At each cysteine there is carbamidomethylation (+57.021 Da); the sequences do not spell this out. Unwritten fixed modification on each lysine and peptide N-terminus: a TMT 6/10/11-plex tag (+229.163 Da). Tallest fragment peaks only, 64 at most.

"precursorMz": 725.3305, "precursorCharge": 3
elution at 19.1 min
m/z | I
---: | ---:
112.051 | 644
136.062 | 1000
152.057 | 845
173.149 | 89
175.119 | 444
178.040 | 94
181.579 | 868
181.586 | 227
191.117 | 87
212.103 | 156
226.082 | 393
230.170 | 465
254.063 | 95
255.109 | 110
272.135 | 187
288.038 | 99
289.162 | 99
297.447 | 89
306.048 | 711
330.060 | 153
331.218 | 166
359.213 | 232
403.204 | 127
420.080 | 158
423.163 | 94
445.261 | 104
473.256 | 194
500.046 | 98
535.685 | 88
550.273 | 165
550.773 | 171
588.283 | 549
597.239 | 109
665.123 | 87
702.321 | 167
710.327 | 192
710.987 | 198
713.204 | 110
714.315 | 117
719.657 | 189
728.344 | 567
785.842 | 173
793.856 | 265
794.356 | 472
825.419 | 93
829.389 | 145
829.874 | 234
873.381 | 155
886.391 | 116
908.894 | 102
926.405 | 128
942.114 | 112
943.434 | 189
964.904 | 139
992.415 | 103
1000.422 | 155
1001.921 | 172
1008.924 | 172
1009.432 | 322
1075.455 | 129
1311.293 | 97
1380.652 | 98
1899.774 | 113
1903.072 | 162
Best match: ENDNGNSDRNTPNNNNR (high)
Elemental formula: C79[13C]4H133N32[15N]O36; Monoisotopic mass: 2172.9696 Da; Error: +0.1 ppm; Backbone bonds with an ion: 12 of 16; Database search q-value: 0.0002; Protein: Rhoptry neck protein 12 (PF3D7_1017100, Q8IJM8); Species: Plasmodium falciparum
Fragment matches: 175.119 (y1), 230.170 (cleaved tag), 272.135 (y2-NH3), 289.162 (y2), 331.218 (a1), 359.213 (b1), 403.204 (y3), 445.261 (a2), 473.256 (b2), 550.273 (y9++), 550.773 (y9++ iso1), 588.283 (b3), 702.321 (b4), 719.657 (precursor-NH3+++), 728.344 (y6), 793.856 (y14++), 794.356 (y14++ iso1), 829.389 (y7), 873.381 (b6), 886.391 (b14++), 926.405 (y8-NH3), 943.434 (y8), 1075.455 (b8)

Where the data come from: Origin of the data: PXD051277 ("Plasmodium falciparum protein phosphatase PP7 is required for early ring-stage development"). Organism: Plasmodium falciparum 3D7. Experimental condition: strain: 3D7 DiCre PP7-HA:loxP; material: schizonts (saponin-lysed parasite pellet); medium: RPMI 1640 with Albumax II in human erythrocytes; extract: SMOAC phosphopeptide enrichment, basic reversed-phase fractionation; tmt channels: vehicle (DMSO) vs rapamycin-induced PP7 disruption, 5 each; fraction: fraction 4. Peptides were generated by digestion with trypsin. MS/MS on Orbitrap Eclipse, fragmentation by HCD.